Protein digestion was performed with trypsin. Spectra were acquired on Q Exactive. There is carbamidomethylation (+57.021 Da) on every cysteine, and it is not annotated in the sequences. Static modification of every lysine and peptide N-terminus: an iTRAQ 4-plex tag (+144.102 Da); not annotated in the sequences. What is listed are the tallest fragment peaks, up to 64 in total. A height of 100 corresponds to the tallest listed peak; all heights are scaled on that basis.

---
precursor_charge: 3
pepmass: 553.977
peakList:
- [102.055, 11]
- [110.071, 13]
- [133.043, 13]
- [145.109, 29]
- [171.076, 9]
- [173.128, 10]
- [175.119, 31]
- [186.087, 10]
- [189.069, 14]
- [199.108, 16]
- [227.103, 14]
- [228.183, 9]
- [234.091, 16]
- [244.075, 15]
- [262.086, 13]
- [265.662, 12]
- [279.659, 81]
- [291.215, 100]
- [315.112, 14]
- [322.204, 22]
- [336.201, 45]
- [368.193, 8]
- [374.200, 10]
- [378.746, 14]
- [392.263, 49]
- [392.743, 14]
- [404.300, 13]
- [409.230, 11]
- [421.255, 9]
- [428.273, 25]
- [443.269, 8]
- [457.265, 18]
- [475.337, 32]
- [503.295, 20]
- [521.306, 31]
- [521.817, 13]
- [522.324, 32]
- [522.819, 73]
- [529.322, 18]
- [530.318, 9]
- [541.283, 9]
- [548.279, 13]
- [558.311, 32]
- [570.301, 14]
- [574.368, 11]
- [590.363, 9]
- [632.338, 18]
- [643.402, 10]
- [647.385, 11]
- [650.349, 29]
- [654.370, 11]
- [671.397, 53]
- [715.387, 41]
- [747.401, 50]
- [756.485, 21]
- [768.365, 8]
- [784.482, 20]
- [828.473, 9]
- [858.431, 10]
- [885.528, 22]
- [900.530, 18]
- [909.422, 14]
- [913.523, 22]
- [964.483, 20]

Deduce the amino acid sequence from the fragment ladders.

The precursor is at m/z 553.977, its charge is 3+, and its neutral mass is 1658.909 Da.

Reading the y ions from the C-terminus, with water plus a proton (19.018) as the start:
y1 291.215: +272.197 = K(+144.10)
y2 392.263: +101.048 = T
y3 521.306: +129.043 = E
y4 650.349: +129.043 = E
y5 747.401: +97.052 = P
Step from the last y ion to MH+: 912.52 = a gap of unknown composition

In the b series, reading runs from the N-terminus and begins at a proton (1.007):
b(n) 558.311: +557.304 = a gap of unknown composition
b(n) 671.397: +113.086 = L/I
b(n) 784.482: +113.085 = L/I
b(n) 913.523: +129.041 = E

From these steps alone: [gap 557.304]LLEPEETK. I and L are not distinguished.

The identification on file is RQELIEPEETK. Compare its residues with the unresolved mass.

- (itraq4)-RQE: calculated 557.304, observed 557.304
Whole peptide: calculated 1658.908 Da, measured 1658.909.

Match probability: 99%
Matched peaks: [(102.055, "imm(E)"), (145.109, "intact tag"), (199.108, "EP-CO internal"), (227.103, "EP internal"), (279.659, "b3 2+"), (291.215, "y1"), (336.201, "b4 2+"), (374.200, "y5 2+"), (392.263, "y2"), (392.743, "b5 2+"), (457.265, "b6 2+"), (503.295, "y3-H2O"), (521.306, "y3"), (530.318, "a3"), (541.283, "b3-NH3"), (558.311, "b3"), (632.338, "y4-H2O"), (643.402, "a4"), (650.349, "y4"), (654.370, "b4-NH3"), (671.397, "b4"), (747.401, "y5"), (756.485, "a5"), (784.482, "b5"), (858.431, "y6-H2O"), (885.528, "a6"), (913.523, "b6")]